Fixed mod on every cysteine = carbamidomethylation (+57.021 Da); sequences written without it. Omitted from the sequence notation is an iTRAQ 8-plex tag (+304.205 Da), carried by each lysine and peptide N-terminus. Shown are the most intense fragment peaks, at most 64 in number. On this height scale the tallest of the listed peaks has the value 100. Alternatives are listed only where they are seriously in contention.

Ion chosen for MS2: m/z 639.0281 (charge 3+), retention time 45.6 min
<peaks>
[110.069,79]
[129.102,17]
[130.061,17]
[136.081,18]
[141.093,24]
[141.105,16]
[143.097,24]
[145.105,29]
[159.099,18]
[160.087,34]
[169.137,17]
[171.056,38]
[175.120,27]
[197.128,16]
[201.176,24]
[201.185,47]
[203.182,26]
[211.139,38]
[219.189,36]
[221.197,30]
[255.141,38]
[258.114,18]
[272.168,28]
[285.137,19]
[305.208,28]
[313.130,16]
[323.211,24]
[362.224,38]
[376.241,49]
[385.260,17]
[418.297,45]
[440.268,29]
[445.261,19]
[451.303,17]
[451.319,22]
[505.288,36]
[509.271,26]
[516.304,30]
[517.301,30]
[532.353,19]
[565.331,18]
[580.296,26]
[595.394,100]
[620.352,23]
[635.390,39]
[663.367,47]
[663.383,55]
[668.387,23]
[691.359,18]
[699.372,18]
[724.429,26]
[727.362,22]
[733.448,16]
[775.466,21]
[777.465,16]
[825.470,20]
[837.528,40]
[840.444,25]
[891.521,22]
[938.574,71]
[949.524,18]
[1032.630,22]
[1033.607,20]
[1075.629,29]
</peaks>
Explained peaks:
y1	175.120
y2	272.168
y3	385.260
y5	595.394
y6	724.429
y7	837.528
y8	938.574
y9	1075.629
y11 2+	668.387
b2	509.271
b3	580.296
b4	727.362
b5	840.444
y2-NH3	255.141
b4-CH4SO	663.383
imm H	110.069
Assignment: GM(ox)AFLHTLEPLIPR
ID confidence: confident, 99%
Modified residues: oxidation on M2
Error: -4.1 ppm
Explained intensity: 34%
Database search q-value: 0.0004
Protein: Scaffold protein ILK (Ilk, O55222)
Protein positions: 304-317

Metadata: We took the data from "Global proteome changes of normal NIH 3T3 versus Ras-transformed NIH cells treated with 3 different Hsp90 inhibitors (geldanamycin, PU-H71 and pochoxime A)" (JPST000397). The material is from Mus musculus. The sample: material: cultured fibroblast cells; time: 24 h treatment; medium: DMEM with 10% fetal bovine serum; mixed in run: normal NIH-3T3 and Ras-transformed NIH-3T3 cells treated with vehicle (DMSO), geldanamycin, PU-H71 or pochoxime A. The digesting enzyme was trypsin. Acquisition instrument: TripleTOF 5600.